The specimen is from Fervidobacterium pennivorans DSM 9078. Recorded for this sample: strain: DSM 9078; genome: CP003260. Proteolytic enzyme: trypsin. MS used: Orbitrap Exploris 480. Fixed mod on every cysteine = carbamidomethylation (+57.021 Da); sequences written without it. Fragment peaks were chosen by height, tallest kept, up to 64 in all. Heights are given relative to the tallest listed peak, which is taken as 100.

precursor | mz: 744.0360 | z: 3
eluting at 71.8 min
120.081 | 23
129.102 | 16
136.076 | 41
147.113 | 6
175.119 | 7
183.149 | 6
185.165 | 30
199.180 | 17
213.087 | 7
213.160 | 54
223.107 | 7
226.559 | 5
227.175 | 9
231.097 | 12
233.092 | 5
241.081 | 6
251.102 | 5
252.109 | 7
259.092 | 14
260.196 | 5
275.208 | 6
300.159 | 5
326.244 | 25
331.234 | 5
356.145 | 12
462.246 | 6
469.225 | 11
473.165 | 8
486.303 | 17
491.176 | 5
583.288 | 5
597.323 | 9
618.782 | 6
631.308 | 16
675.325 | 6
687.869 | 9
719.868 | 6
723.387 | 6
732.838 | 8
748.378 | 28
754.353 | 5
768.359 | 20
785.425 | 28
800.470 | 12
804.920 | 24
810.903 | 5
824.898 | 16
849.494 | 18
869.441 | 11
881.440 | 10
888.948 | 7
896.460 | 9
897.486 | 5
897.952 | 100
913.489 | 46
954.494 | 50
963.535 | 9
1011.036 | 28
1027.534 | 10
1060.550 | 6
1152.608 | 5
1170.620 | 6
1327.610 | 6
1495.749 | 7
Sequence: EEYSYLAPLHNPPNIM[Oxidation]GIR, 85%
PTMs: oxidation on M16
Elemental formula: C100H152N26O30S
Calculated mass: 2229.0888 Da
Share of listed intensity explained: 21%
Bonds covered: 6 of 18
From protein: Acetate kinase (ackA, H9UAT5)
Position in protein: 113-131
Specificity: one end was not made by the enzyme
Order not shown by the fragments: Y3-L6, P8-H10, P12-I18
Identified fragments:
| m/z | ion |
|---|---|
| 136.076 | imm Y |
| 175.119 | y1 |
| 231.097 | a2 |
| 241.081 | b2-H2O |
| 259.092 | b2 |
| 491.176 | b4-H2O |
| 687.869 | y12++ |
| 723.387 | y13++ |
| 849.494 | y8-CH4SO |
| 896.460 | y8-NH3 |
| 913.489 | y8 |
| 963.535 | y9-CH4SO |
| 1027.534 | y9 |